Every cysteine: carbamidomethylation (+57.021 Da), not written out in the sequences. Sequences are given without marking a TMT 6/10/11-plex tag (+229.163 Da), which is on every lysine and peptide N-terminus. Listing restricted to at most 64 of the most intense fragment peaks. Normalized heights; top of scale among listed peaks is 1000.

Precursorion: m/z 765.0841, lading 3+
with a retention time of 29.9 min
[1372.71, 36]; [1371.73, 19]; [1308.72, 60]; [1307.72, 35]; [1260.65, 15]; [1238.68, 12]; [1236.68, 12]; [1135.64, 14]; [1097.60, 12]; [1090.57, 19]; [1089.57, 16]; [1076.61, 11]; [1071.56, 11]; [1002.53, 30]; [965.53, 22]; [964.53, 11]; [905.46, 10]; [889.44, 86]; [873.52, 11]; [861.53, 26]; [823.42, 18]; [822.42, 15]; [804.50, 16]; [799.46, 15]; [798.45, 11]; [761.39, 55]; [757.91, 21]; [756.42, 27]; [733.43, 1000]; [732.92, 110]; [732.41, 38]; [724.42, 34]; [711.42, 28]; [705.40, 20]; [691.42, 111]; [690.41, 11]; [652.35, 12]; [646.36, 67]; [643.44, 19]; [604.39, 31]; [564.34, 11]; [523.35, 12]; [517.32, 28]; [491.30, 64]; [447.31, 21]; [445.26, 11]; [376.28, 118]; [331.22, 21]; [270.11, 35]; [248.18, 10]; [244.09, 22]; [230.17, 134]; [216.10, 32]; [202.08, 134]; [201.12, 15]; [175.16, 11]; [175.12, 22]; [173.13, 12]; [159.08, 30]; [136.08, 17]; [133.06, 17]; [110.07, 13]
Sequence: STVEN(deam)QLSQNTGISIDK
Posterior probability: 0.98
Alternatives: none
PTMs: deamidation on N5
Calculated mass: 2292.2215 Da
Matched intensity: 28%
Protein match: DUF937 domain-containing protein (EU348_02055, A0A411DI01)
Position in protein: 97-113
Measured neutral mass: 2292.230 Da
Residues whose order the peaks leave open: S1-V3, N10-T11
Annotation: 230.17 cleaved tag | 376.28 y1 | 691.42 y4 | 889.44 b6 | 646.36 b4 | 491.30 y2 | 761.39 b5 | 604.39 y3 | 1002.53 b7 | 517.32 b3 | 861.53 y6 | 1090.57 b8 isotope | 804.50 y5 | 1089.57 b8 | 1076.61 y8 | 1071.56 b8-H2O

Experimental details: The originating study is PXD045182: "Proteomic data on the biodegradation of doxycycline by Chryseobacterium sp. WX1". The material is from Chryseobacterium sp. P567. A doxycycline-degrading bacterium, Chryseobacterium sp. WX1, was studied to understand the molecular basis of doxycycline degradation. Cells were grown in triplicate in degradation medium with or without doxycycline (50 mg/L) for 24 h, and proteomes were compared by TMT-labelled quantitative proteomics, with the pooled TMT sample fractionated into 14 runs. The sample: strain: WX1; material: cells; time: 24 h; medium: doxycycline degradation medium. The digesting enzyme was trypsin. How were the spectra acquired? On Orbitrap Exploris 480, using HCD.